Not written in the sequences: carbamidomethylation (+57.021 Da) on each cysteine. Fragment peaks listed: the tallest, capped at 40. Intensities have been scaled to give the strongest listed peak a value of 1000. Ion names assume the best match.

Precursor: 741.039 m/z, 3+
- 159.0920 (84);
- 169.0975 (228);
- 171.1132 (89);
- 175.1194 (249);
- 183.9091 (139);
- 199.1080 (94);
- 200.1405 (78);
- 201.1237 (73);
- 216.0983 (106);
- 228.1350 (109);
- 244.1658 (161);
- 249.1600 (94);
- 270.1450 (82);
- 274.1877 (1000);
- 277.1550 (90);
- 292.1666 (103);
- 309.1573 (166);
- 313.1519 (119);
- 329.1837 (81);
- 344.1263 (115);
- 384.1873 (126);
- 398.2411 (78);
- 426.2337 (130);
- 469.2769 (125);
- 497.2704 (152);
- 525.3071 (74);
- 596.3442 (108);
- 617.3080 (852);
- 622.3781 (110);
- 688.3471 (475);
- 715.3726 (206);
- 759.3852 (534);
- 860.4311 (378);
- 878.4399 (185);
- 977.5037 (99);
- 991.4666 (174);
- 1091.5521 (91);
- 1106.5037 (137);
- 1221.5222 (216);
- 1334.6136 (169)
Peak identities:
mz,ion
169.10,b2
171.11,PT-CO internal
175.12,y1
199.11,PT internal
200.14,NI-CO internal
216.10,TN internal
228.14,NI internal
270.15,b3
274.19,y2
292.17,YK internal
309.16,y5²⁺
313.15,PTN internal
329.18,TNI internal
344.13,PMD internal
384.19,b4
426.23,PTNI internal
469.28,a5
497.27,b5
525.31,PTNIV internal
596.34,b6
617.31,y5
688.35,y6
759.39,y7
860.43,y8
991.47,y9
1106.50,y10
1221.52,y11
1334.61,y12
Peptide matches:
  APTNIVYKIDDMTAAPMDVR (0.99)
PTMs: none | Formula: C96H157N25O31S2 | Monoisotopic mass: 2220.0919 Da | Matched intensity: 82% | Source protein: Replication protein A 32 kDa subunit (RPA2, P15927) | Location: 86-105 | Neutral mass: 2220.095 Da | Order taken from the database: A1-P2, Y7-K8, P16-D18

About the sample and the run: Source organism: Homo sapiens. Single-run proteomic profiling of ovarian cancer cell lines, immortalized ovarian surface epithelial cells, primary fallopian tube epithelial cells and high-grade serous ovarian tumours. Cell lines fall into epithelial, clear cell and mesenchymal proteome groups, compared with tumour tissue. Recorded for this sample: material: high-grade serous ovarian tumour tissue; clinical group: high-grade serous ovarian cancer. Digestion: trypsin. Ions fragmented via HCD.